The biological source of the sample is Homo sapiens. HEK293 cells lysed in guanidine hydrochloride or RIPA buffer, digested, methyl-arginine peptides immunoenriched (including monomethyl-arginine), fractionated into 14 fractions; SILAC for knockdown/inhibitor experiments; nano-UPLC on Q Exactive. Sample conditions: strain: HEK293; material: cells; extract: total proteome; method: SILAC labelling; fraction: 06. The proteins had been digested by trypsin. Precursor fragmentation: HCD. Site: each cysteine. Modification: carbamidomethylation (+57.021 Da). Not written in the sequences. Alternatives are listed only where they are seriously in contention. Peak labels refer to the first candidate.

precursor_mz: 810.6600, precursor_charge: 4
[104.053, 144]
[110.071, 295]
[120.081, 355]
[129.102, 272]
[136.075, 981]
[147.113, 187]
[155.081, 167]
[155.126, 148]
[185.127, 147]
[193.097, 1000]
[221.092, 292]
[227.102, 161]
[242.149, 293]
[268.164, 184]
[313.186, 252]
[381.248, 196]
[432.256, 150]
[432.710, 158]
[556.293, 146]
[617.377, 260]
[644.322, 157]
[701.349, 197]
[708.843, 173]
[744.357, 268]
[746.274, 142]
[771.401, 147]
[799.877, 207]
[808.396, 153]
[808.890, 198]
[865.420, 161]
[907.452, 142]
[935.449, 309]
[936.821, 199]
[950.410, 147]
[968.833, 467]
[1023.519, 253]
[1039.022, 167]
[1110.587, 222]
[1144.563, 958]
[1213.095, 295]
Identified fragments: y1 = 147.113, y3 = 432.256, y12^2 = 644.322, y13^2 = 708.843, y14^2 = 744.357, y15^2 = 808.396, y21^2 = 1144.563, y22^2 = 1213.095, y27^3 = 968.833, b2 = 221.092, y1-H2O = 129.102, y15-NH3^2 = 799.877, a2 = 193.097, int PG = 155.081, int LA = 185.127, int LQ = 242.149, int PGL = 268.164, int LQA = 313.186, int PGLL = 381.248, int PGLLVH = 617.377, imm(H) = 110.071, imm(Y) = 136.075
Putative peptide: GYNPGLLVHPDLAYLQAEGGGDRQLGDREK picked at isotope +1
How sure: high, 90%
Modifications: none; Elemental formula: C141H220N42O46; Theoretical neutral mass: 3237.6167 Da; Intensity explained: 68%; Backbone bonds with an ion: 10 of 29; Protein: Nuclear factor NF-kappa-B p105 subunit (NFKB1, P19838); Organism: Homo sapiens; Neutral mass: 3238.611 Da (M+1 peak)